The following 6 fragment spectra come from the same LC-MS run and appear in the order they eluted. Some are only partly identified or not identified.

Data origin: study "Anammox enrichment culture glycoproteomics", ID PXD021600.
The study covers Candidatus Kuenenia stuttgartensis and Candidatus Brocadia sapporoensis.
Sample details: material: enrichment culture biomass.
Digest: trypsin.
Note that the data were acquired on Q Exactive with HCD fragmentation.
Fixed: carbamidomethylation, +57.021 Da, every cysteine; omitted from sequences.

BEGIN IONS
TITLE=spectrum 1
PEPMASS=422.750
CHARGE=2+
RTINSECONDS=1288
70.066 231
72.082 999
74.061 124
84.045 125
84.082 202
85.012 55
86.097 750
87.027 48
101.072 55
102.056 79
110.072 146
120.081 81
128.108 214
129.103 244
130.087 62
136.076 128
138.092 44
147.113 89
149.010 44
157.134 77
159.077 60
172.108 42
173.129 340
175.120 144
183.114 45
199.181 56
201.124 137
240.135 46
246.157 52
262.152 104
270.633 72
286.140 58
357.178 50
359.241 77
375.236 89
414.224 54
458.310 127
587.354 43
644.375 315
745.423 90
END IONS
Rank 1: VTGEVAVR[Methyl] (confidence 0.60) / something unlisted (confidence 0.40)
Precursor neutral mass: 843.485 Da
Peak identities: 359.241 is y3, 458.310 is y4, 587.354 is y5, 644.375 is y6, 745.423 is y7, 201.124 is b2, 172.108 is y1-NH3, 183.114 is b2-H2O, 240.135 is b3-H2O, 173.129 is a2, 286.140 is internal-GEV, 357.178 is internal-GEVA, 72.082 is immonium V, 74.061 is immonium T, 84.045 is immonium E-H2O, 102.056 is immonium E

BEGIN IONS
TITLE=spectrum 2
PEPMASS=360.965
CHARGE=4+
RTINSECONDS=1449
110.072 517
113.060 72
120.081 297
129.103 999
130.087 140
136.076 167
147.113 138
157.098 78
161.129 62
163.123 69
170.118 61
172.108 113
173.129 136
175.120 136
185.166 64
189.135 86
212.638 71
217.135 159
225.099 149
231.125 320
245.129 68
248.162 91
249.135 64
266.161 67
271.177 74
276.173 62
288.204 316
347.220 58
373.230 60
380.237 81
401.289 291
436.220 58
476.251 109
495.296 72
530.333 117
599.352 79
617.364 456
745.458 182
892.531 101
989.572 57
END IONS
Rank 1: VKHSPFKSELVR[Methyl] (confidence 0.90)
Precursor neutral mass: 1439.831 Da
Peak identities: 189.135 is y1, 288.204 is y2, 401.289 is y3, 530.333 is y4, 617.364 is y5, 745.458 is y6, 373.230 is y6++, 892.531 is y7, 989.572 is y8, 495.296 is y8++, 172.108 is y1-NH3, 271.177 is y2-NH3, 599.352 is y5-H2O, 347.220 is b3-H2O, 217.135 is internal-PF-CO, 225.099 is internal-HS, 245.129 is internal-PF, 266.161 is internal-KH, 276.173 is internal-FK, 110.072 is immonium H, 120.081 is immonium F

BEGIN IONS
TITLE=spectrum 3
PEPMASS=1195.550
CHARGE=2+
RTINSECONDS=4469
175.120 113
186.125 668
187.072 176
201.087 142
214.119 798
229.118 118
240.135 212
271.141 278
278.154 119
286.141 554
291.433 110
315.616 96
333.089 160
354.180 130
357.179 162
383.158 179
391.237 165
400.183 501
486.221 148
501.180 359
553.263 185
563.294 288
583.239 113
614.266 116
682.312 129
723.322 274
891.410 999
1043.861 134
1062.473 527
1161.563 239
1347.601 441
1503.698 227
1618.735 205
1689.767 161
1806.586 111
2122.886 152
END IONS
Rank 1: NVGEVAEADGVGEVGNPACGDIMK isolated at M+2 (confidence 0.99)
Protein match: Scaffold protein (nifU, Q1PY51)
Precursor neutral mass: 2389.085 Da (M+2 peak)
Peak identities: 278.154 is y2, 391.237 is y3, 563.294 is y5, 723.322 is y6, 891.410 is y8, 1062.473 is y10, 1347.601 is y13, 1503.698 is y15, 1618.735 is y16, 1689.767 is y17, 214.119 is b2, 271.141 is b3, 400.183 is b4, 383.158 is b4-NH3, 553.263 is b6-NH3, 682.312 is b7-NH3, 186.125 is a2, 187.072 is internal-GE, 201.087 is internal-AE, 229.118 is internal-EV, 286.141 is internal-VGE, 333.089 is internal-CGD, 357.179 is internal-GEVA, 501.180 is internal-PACGD, 614.266 is internal-PACGDI

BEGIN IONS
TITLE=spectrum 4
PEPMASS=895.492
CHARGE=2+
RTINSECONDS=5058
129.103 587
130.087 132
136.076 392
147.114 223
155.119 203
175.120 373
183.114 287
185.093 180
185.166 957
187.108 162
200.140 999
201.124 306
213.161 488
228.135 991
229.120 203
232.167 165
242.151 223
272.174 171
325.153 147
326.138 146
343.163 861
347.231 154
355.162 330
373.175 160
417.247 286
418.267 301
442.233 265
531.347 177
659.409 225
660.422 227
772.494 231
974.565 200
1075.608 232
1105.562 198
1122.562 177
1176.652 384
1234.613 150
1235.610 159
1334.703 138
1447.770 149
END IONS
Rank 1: IVEN[Deamidated]GVTTSDLGAIASLK isolated at M+1 (confidence 0.90)
Protein match: Beta-ketoacyl-[acyl-carrier-protein] synthase III (fabH, Q1PYH3)
Precursor neutral mass: 1788.969 Da (M+1 peak)
Peak identities: 147.114 is y1, 347.231 is y3, 418.267 is y4, 531.347 is y5, 659.409 is y7, 772.494 is y8, 974.565 is y10, 1075.608 is y11, 1176.652 is y12, 1447.770 is y15, 213.161 is b2, 129.103 is y1-H2O, 130.087 is y1-NH3, 185.166 is a2, 242.151 is internal-LGA, 373.175 is internal-N[Deamidated]GVT

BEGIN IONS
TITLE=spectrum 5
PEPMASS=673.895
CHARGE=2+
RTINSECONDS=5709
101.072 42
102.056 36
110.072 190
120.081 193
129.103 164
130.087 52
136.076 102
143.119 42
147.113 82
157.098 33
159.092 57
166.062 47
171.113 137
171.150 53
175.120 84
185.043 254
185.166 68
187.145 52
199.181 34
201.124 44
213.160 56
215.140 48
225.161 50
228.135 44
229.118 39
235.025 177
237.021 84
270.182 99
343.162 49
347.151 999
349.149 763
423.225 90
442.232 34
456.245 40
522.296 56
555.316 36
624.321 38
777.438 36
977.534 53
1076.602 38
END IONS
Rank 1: IGVVDLNIVFEK isolated at M+1 (confidence 0.99)
Precursor neutral mass: 1345.775 Da (M+1 peak)
Peak identities: 147.113 is y1, 423.225 is y3, 522.296 is y4, 977.534 is y8, 1076.602 is y9, 171.113 is b2, 270.182 is b3, 129.103 is y1-H2O, 130.087 is y1-NH3, 143.119 is a2, 102.056 is immonium E, 120.081 is immonium F

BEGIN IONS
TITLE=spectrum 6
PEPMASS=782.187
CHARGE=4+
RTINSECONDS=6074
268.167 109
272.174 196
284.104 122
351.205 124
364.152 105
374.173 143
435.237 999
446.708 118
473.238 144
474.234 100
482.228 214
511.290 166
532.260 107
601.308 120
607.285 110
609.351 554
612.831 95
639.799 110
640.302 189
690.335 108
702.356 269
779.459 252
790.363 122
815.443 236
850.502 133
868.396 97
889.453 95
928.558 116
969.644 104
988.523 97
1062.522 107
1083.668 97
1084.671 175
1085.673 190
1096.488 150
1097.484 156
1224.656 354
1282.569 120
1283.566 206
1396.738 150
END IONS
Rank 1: EYKIPFEVVPGITAAIATPNYAGIPVTHR isolated at M+1 (confidence 0.60) / something unlisted (confidence 0.40)
Precursor neutral mass: 3124.719 Da (M+1 peak)
Peak identities: 609.351 is y5, 779.459 is y7, 850.502 is y8, 1224.656 is y11, 612.831 is y11++, 1396.738 is y13, 889.453 is b7-H2O, 988.523 is b8-H2O, 268.167 is internal-PGI, 374.173 is internal-PFE, 435.237 is internal-PVTH, 511.290 is internal-PGITAA